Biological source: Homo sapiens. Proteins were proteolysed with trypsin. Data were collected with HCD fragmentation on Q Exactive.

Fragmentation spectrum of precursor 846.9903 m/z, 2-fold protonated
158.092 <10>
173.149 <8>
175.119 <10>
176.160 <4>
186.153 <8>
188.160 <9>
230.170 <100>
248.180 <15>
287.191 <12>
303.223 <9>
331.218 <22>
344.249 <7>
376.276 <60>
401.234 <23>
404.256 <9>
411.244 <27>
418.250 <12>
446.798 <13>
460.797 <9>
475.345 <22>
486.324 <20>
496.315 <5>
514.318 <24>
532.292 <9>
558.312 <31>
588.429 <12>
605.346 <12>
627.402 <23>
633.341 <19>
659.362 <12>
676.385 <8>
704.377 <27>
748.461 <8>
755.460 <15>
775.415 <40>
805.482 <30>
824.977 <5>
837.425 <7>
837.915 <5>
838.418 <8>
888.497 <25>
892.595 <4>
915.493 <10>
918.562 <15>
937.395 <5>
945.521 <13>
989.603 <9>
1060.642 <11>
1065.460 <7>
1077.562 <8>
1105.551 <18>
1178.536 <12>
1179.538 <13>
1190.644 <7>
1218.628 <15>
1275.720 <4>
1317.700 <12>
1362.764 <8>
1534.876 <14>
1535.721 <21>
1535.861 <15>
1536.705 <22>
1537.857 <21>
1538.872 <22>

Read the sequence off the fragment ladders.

The neutral mass is 1691.966 Da for the 2+ precursor at m/z 846.9903.

y ladder as read from the C-terminus, with water plus a proton (19.018) as the base:
y1 376.276: +357.258 = K(+229.16)
y2 475.345: +99.069 = V
y3 588.429: +113.084 = L/I
y4 748.461: +160.032 = C(+57.02)
y5 805.482: +57.021 = G
y6 918.562: +113.080 = L/I
y7 989.603: +71.041 = A
y8 1060.642: +71.039 = A
y 1275.720: +215.078 = maybe N + T, or Q + S; order not shown
y 1362.764: +87.044 = S
Step from the last y ion to MH+: 330.21 = T with the terminal +229.16

Series: b; read from: N-terminus; start: a proton (1.007):
b1 331.218: +330.211 = T with the terminal +229.16
b2 418.250: +87.032 = S
b 532.292: +114.042 = maybe N, or G + G
b 633.341: +101.049 = T
b 704.377: +71.036 = A
b 775.415: +71.038 = A
b 888.497: +113.082 = L/I
b 945.521: +57.024 = G
b 1105.551: +160.030 = C(+57.02)
b 1218.628: +113.077 = L/I
b 1317.700: +99.072 = V
Subtract the last b ion from the whole peptide (MH+, less water): 357.26 = K(+229.16)

That gives [+229.1629]-TS{114.042}TAALGC[+57.0215]LVK[+229.1629]; these steps do not settle the rest. L is written for L/I.

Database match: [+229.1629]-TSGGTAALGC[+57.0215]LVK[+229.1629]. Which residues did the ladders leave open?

GG weighs 114.043, for the gap of 114.042.
Peptide mass: 1691.965 Da (calculated).

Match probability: 99%
Peak annotations:
376.276  y1
475.345  y2
588.429  y3
748.461  y4
805.482  y5
918.562  y6
989.603  y7
1060.642  y8
1275.720  y11
1362.764  y12
331.218  b1
418.250  b2
532.292  b4
633.341  b5
704.377  b6
775.415  b7
888.497  b8
945.521  b9
1105.551  b10
1218.628  b11
1317.700  b12
303.223  a1
605.346  a5
676.385  a6
1077.562  a10
1190.644  a11
230.170  cleaved tag